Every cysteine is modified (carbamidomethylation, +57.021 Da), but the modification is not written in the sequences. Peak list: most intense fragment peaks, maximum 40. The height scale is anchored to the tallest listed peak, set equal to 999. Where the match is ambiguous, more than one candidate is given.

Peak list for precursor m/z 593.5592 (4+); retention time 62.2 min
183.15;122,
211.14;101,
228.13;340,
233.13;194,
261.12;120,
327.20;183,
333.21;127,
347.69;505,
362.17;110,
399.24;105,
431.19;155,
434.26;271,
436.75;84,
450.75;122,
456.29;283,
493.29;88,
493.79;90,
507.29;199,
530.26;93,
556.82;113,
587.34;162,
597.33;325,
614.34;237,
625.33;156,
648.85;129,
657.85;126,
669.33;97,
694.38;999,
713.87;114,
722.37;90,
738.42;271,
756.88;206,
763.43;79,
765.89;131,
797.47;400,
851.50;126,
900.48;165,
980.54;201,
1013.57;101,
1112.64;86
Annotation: 228.13 is b2, 233.13 is PY-CO internal, 261.12 is PY internal, 327.20 is b3, 333.21 is y3, 347.69 is y6++, 362.17 is PYT internal, 434.26 is y4, 450.75 is b7++, 507.29 is b8++, 556.82 is b9++, 597.33 is y5, 614.34 is b10++, 648.85 is b11-H2O++, 657.85 is b11++, 694.38 is y6, 722.37 is b12++, 756.88 is b13-H2O++, 763.43 is b6, 765.89 is b13++, 900.48 is b7, 1013.57 is b8, 1112.64 is b9
Rank 1: LNVLHWHLVDSESFPYTSVK
Match probability: 99%
Calculated monoisotopic mass: 2370.2008 Da
Error: +2.9 ppm
Bond coverage: 14 of 19
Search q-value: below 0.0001
Neutral mass: 2370.208 Da

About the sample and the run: The digestion used trypsin. MS2 fragmentation method: HCD.